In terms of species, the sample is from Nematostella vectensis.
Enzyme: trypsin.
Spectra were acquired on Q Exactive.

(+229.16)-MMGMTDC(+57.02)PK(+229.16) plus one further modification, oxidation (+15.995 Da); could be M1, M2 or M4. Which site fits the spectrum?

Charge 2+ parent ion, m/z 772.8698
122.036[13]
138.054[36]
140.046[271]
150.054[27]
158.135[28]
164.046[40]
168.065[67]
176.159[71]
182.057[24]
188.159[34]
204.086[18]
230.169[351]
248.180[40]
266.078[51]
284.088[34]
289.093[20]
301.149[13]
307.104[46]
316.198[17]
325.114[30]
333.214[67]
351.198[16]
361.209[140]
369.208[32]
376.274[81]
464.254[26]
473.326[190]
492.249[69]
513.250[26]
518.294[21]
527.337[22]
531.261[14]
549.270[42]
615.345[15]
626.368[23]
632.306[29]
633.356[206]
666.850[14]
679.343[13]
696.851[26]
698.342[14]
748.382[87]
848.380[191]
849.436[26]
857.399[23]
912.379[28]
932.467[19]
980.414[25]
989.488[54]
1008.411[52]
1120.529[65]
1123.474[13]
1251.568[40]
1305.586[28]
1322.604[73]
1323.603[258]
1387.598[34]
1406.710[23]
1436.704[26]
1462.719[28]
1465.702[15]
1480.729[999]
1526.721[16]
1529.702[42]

ion(s): b2 at 492.249 and b3 at 549.270 | fits: M4 | does not fit: M2. Ion(s) b1 at 361.209, b2 at 492.249 and b3 at 549.270: match for M4, no match for M1. Modified at M4: (+229.16)-MMGM(+15.99)TDC(+57.02)PK(+229.16).

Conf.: very high, 99%
Explained peaks: 376.274 [y1]; 473.326 [y2]; 633.356 [y3]; 748.382 [y4]; 849.436 [y5]; 361.209 [b1]; 492.249 [b2]; 549.270 [b3]; 912.379 [b6]; 615.345 [y3-H2O]; 932.467 [y6-CH4SO]; 989.488 [y7-CH4SO]; 1120.529 [y8-CH4SO]; 531.261 [b3-H2O]; 632.306 [b4-CH4SO]; 848.380 [b6-CH4SO]; 1008.411 [b7-CH4SO]; 333.214 [a1]; 464.254 [a2]; 230.169 [tag ion]